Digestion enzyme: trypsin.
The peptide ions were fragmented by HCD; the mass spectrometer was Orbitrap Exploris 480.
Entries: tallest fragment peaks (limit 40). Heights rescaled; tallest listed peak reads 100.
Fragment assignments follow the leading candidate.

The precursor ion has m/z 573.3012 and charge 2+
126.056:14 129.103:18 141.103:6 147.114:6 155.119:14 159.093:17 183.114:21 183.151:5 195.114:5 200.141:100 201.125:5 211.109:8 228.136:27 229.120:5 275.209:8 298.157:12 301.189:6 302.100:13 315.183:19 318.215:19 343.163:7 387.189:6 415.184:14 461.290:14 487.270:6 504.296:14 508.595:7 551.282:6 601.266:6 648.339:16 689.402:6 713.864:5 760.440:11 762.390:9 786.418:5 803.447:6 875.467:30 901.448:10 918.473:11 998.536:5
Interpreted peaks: 147.11 y1 +K, 318.22 y2 +K(carb), 504.30 y3 +W, 803.45 y6 +ADI, 918.47 y7 +D, 228.14 b2 +NL, 343.16 b3 +D, 129.10 y1-H2O, 301.19 y2-NH3, 487.27 y3-NH3, 786.42 y6-NH3, 901.45 y7-NH3, 211.11 b2-NH3, 200.14 a2, 201.13 internal LD-CO, 229.12 internal LD, 302.10 internal DAD, 415.18 internal LDAD, 159.09 W immonium
Proposed peptides:
* NLDADIWK(carb)K - 0.90
Theoretical neutral mass: 1144.5877 Da
Mass error: +0.2 ppm
Explained intensity: 57%
Backbone bonds with an ion: 5 of 8
Measured neutral mass: 1144.588 Da